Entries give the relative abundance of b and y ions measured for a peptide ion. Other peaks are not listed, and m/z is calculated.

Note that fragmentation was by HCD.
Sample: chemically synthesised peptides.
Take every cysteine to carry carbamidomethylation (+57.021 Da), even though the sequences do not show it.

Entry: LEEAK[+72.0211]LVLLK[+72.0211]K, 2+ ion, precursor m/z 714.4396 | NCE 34
147.113 50 y1
243.134 100 b2
347.229 86 y2
372.177 31 b3
443.214 8 b4
460.313 58 y3
573.397 83 y4
643.330 19 b5
672.465 74 y5
756.414 8 b6
785.549 84 y6
985.666 49 y7
1056.703 49 y8
1185.745 54 y9

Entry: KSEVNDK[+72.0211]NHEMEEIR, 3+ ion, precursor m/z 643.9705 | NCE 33
173.092 5 b3(2+)
175.119 100 y1
216.134 10 b2
288.203 82 y2
417.246 12 y3
444.245 7 b4
472.219 29 y7(2+)
546.288 18 y4
562.770 7 b9(2+)
629.298 32 y9(2+)
673.315 8 b6
677.329 48 y5
686.812 19 y10(2+)
743.833 50 y11(2+)
793.367 47 y12(2+)
806.371 54 y6
821.854 8 b13(2+)
857.889 29 y13(2+)
878.396 7 b14(2+)
901.405 99 y14(2+)
943.430 40 y7
987.474 20 b8
1057.473 26 y8
1257.589 12 y9
1372.616 7 y10
1486.659 15 y11

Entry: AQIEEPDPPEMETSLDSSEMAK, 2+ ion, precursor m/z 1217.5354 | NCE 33
147.113 12 y1
200.103 100 b2
218.150 13 y2
313.187 29 b3
349.190 13 y3
442.230 23 b4
652.297 16 y6
767.324 13 y7
826.363 31 y15(2+)
967.440 13 y9
1651.719 32 y15

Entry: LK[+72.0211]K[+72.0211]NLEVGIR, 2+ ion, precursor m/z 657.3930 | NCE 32
175.119 51 y1
288.203 7 y2
314.207 36 b2
345.224 23 y3
371.229 3 b5(2+)
444.293 16 y4
500.793 8 y8(2+)
514.324 11 b3
573.336 19 y5
600.851 17 y9(2+)
628.366 5 b4
686.420 17 y6
741.451 3 b5
800.462 46 y7
870.493 1 b6
1000.579 100 y8
1200.695 3 y9

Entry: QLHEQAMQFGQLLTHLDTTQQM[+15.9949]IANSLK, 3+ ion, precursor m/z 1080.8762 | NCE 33
147.113 100 y1
242.150 30 b2
260.197 40 y2
347.229 57 y3
461.272 47 y4
508.251 29 b4
532.309 75 y5
636.310 20 b5
645.393 33 y6
995.994 24 b17(2+)
1046.518 38 b18(2+)
1149.593 24 y10
1225.100 51 b21(2+)
1365.668 66 y12
1411.679 41 b12
1524.763 62 b13
1615.811 26 y14

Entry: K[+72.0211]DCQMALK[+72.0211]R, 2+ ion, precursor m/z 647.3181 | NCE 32
175.119 100 y1
316.150 5 b2
375.235 4 y2
403.662 1 b6(2+)
476.181 1 b3
488.319 4 y3
559.356 5 y4
690.397 4 y5
818.455 3 y6
1093.513 1 y8

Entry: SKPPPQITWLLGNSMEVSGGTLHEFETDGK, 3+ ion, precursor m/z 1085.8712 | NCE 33
147.113 57 y1
157.097 10 b3(2+)
204.134 89 y2
216.134 45 b2
254.150 59 b5(2+)
420.209 14 y4
481.714 17 y8(2+)
549.251 22 y5
617.291 24 y11(2+)
696.320 52 y6
738.852 17 y14(2+)
748.435 18 b7
825.362 38 y7
868.893 19 y16(2+)
962.421 68 y8
1075.505 22 y9
1148.646 26 b10
1204.065 20 y22(2+)
1233.575 36 y11
1290.596 54 y12
1377.628 100 y13
1418.702 24 b26(2+)
1472.213 30 y27(2+)
1476.697 39 y14
1526.740 22 b28(2+)
1605.739 30 y15

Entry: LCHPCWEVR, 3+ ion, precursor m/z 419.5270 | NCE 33
175.119 84 y1
274.122 3 b2
274.187 36 y2
375.174 2 y5(2+)
403.230 12 y3
411.181 11 b3
423.700 12 y6(2+)
492.229 2 y7(2+)
572.245 5 y8(2+)
589.309 26 y4
749.340 31 y5
846.393 100 y6

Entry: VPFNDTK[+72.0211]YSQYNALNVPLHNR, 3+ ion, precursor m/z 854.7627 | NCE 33
175.119 11 y1
197.128 11 b2
289.162 8 y2
318.682 10 y5(2+)
344.197 2 b3
368.217 2 y6(2+)
426.221 10 y3
481.780 3 y8(2+)
519.251 2 b8(2+)
539.305 3 y4
562.767 4 b9(2+)
573.267 3 b5
636.358 100 y5
674.314 2 b6
708.328 4 b11(2+)
735.426 14 y6
800.868 13 b13(2+)
849.469 46 y7
874.430 16 b7
962.553 25 y8
1033.590 16 y9
1037.494 12 b8
1147.633 19 y10
1252.584 10 b10
1310.696 9 y11
1525.787 4 y13
1600.728 2 b13

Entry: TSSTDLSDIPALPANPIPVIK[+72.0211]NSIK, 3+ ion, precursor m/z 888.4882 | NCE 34
147.113 17 y1
260.197 9 y2
347.229 11 y3
461.272 10 y4
485.800 8 y8(2+)
542.342 5 y9(2+)
661.388 10 y5
692.310 4 b7
774.472 7 y6
807.337 11 b8
872.522 4 y16(2+)
920.421 11 b9
970.593 100 y8
1088.511 6 b11
1180.730 20 y10
1194.673 15 y22(2+)
1201.595 15 b12
1202.634 9 b23(2+)

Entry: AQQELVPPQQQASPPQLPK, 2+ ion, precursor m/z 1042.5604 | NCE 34
147.113 16 y1
200.103 25 b2
244.166 37 y2
328.162 13 b3
357.250 7 y3
457.204 19 b4
570.288 18 b5
679.414 65 y6
708.386 25 y13(2+)
766.446 14 y7
837.483 9 y8
1318.711 9 y12
1415.764 100 y13
1514.833 8 y14

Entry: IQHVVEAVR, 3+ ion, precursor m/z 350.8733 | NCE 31
137.597 1 y2(2+)
173.116 2 y3(2+)
175.119 25 y1
190.108 1 b3(2+)
237.637 8 y4(2+)
239.642 2 b4(2+)
242.150 3 b2
274.187 6 y2
287.171 1 y5(2+)
289.176 1 b5(2+)
345.224 28 y3
353.698 1 b6(2+)
379.209 28 b3
405.235 10 y7(2+)
438.751 1 b8(2+)
469.264 3 y8(2+)
474.267 100 y4
478.277 12 b4
573.336 33 y5
577.346 3 b5
672.404 23 y6
706.388 1 b6
809.463 1 y7

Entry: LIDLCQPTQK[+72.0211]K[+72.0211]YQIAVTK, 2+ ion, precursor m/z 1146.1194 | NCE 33
147.113 19 y1
248.160 30 y2
342.202 100 b3
347.229 19 y3
418.266 21 y4
455.286 26 b4
822.472 31 y7
918.980 19 y14(2+)
1022.588 21 y8
1222.704 27 y9
1548.863 89 y12

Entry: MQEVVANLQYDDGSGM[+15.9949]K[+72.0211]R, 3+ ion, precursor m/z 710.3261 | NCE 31
175.119 100 y1
260.106 62 b2
290.150 18 y4(2+)
375.235 56 y2
389.149 38 b3
488.217 39 b4
522.270 23 y3
558.735 21 y9(2+)
579.292 41 y4
587.286 43 b5
658.323 15 b6
666.324 29 y5
679.306 8 y11(2+)
723.345 50 y6
736.328 1 y12(2+)
772.366 49 b7
838.372 58 y7
885.450 12 b8
935.436 12 y16(2+)
953.399 49 y8
977.930 11 b17(2+)
1013.508 27 b9
1116.463 92 y9
1244.521 33 y10